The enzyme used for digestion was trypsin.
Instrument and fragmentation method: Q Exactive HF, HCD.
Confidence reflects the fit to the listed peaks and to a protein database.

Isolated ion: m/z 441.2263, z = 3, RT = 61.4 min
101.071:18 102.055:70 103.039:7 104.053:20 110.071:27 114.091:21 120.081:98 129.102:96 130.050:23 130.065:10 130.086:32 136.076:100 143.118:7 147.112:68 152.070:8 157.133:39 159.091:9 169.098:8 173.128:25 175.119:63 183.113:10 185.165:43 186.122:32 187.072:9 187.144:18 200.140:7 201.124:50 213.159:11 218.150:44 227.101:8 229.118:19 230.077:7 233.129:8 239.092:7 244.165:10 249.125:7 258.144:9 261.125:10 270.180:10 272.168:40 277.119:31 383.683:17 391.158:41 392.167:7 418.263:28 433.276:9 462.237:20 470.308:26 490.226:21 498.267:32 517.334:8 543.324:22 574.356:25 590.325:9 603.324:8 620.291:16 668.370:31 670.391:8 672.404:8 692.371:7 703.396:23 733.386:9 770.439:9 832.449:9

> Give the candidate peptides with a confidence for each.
{"FENVEEGVTVAK": "99%"}

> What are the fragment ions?
120.08 → imm(F)
129.10 → y1-H2O
102.06 → imm(E)
147.11 → y1
201.12 → y2-NH3
218.15 → y2
391.16 → b3
130.09 → y1-NH3
277.12 → b2
418.26 → y4
574.36 → y6
703.40 → y7
490.23 → b4
462.24 → a4
832.45 → y8
258.14 → internal GVT
517.33 → y5
200.14 → y2-H2O
249.13 → a2

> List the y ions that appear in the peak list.
y1, y2, y4, y5, y6, y7 and y8.